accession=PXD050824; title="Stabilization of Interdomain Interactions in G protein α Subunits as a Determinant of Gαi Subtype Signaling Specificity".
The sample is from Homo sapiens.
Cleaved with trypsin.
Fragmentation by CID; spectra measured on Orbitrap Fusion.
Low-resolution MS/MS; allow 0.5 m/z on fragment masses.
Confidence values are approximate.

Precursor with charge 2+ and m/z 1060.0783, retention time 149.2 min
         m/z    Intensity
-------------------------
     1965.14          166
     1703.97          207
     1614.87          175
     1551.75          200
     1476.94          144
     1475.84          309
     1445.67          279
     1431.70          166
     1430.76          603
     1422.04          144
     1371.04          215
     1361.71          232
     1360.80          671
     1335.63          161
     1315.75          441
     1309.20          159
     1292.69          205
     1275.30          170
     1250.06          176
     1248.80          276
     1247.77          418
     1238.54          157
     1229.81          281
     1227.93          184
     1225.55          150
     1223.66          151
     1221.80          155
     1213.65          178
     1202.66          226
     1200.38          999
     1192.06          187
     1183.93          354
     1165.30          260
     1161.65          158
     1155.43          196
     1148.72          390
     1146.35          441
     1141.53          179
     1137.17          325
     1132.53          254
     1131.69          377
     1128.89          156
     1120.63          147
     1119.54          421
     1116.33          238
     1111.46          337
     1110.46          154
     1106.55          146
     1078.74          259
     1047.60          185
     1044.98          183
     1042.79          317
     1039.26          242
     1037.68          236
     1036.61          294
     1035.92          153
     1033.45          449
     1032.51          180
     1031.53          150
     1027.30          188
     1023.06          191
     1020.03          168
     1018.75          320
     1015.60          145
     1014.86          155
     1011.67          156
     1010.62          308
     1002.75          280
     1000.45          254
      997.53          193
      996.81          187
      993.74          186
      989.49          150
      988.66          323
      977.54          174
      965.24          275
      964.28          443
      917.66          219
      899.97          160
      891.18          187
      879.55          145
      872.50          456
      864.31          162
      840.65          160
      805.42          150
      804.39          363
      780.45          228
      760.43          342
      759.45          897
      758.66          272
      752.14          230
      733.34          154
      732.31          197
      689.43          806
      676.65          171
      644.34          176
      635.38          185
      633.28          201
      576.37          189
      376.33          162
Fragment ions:
mz,ion
376.33,y1 +K[TMT6plex]
576.37,y3 +AE
689.43,y4 +L
804.39,y5 +D
917.66,y6 +I
988.66,y7 +A
1119.54,y8 +M
1247.77,y9 +Q
1360.80,y10 +I
1475.84,y11 +D
1703.97,y13 +VE
644.34,b3 +[TMT6plex]-WVE
759.45,b4 +D
872.50,b5 +I
1000.45,b6 +Q
1131.69,b7 +M
1202.66,b8 +A
1315.75,b9 +I
1430.76,b10 +D
1614.87,b12 +LA
760.43,b4 M+1
805.42,y5 M+1
989.49,y7 M+1
1120.63,y8 M+1
1132.53,b7 M+1
1248.80,y9 M+1
1361.71,y10 M+1
1431.70,b10 M+1
1476.94,y11 M+1
Suggested sequence: [TMT6plex]-WVEDIQMAIDLAEK[TMT6plex]
Conf.: 0.99
Modifications: a TMT 6/10/11-plex tag on the N-terminus and a TMT 6/10/11-plex tag on K14
Explained intensity: 37%
Bonds covered: 12 of 13
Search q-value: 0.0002
Protein's organism: Homo sapiens
Measured neutral mass: 2118.142 Da
Stretches of unproven order: V2-E3